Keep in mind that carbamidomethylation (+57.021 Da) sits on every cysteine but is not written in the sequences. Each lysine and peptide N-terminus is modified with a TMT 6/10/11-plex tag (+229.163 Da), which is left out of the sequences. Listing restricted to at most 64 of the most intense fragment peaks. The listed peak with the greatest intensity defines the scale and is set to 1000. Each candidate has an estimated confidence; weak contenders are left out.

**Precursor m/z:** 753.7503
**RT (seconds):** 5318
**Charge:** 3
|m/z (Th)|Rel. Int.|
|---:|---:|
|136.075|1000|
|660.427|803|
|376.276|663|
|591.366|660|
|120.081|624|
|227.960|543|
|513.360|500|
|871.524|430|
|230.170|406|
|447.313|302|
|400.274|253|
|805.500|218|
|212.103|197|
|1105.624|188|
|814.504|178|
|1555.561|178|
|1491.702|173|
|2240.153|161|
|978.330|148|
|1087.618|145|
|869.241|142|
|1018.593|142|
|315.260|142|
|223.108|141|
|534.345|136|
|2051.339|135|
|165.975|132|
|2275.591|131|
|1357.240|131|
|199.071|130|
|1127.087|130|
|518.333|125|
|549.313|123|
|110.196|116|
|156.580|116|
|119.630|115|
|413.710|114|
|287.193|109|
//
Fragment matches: 120.081 -> imm(F), 136.075 -> imm(Y), 212.103 -> int PGG, 230.170 -> tag ion, 287.193 -> b(1), 376.276 -> y(1), 400.274 -> b(2), 447.313 -> y(2), 513.360 -> b(3), 534.345 -> y(3), 591.366 -> y(4), 660.427 -> b(4), 805.500 -> y(6), 814.504 -> b(6), 871.524 -> b(7), 1018.593 -> b(8), 1087.618 -> b(9)-H2O, 1105.624 -> b(9)
Proposed peptides:
1. GLIFPGGFSYADTLGSAK	near certain
PTMs: only the fixed ones; Precursor mass error: -2.7 ppm; Share of listed intensity explained: 69%; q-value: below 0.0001; From protein: Phosphoribosylformylglycinamidine synthase (Pfas, P35421); Organism: Drosophila melanogaster; Neutral mass: 2258.229 Da; Residues whose order the peaks leave open: P5-G6, Y10-D12, T13-L14

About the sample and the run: Species: Drosophila melanogaster. The sample: material: embryos; time: 18-24 h after egg laying; extract: anti-HA immunoprecipitation; mixed conditions: BRWD3-HA IP and Oregon-R control IP, 3 replicates each. Proteolysis: trypsin. The peptide ions were fragmented by HCD; the mass spectrometer was Orbitrap Fusion.